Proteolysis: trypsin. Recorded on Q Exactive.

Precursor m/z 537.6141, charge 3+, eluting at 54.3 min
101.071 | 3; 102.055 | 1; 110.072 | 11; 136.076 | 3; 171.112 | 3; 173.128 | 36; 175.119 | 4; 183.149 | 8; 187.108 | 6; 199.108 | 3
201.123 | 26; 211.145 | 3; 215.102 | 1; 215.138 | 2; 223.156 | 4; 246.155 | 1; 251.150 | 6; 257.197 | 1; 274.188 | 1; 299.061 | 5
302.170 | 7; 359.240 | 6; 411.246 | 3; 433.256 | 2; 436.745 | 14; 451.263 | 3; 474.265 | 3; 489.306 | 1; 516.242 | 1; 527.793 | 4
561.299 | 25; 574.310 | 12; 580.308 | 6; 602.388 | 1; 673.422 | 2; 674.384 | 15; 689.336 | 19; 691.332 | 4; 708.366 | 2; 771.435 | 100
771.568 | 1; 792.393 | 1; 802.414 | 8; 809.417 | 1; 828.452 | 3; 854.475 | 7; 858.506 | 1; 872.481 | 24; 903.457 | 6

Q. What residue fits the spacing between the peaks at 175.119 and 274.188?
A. They sit 99.069 apart, and that matches valine (V) (residue mass 99.068).

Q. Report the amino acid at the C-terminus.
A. Arginine (R).

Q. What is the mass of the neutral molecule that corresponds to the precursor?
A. In daltons, 1609.820, from (m/z − 1.00728) × 3.

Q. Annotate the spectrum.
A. 101.071 immonium Q, 102.055 immonium E, 110.072 immonium H, 136.076 immonium Y, 175.119 y1, 223.156 a2, 251.150 b2, 274.188 y2, 411.246 y3, 433.256 b4-H2O, 451.263 b4, 574.310 y4, 580.308 b5, 689.336 y5, 691.332 b6-NH3, 708.366 b6, 792.393 b7-NH3, 802.414 y6, 809.417 b7, 903.457 y7

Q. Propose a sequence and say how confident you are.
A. HLTVEQTIDYHVR
Confidence in the match: 0.99
Probably mixed in: SITPISDIAR, 2+, precursor 536.80. Ions: 201.123 b2, 246.155 y2, 302.170 b3, 359.240 y3, 474.265 y4, 561.299 y5, 674.384 y6, 771.435 y7, 872.481 y8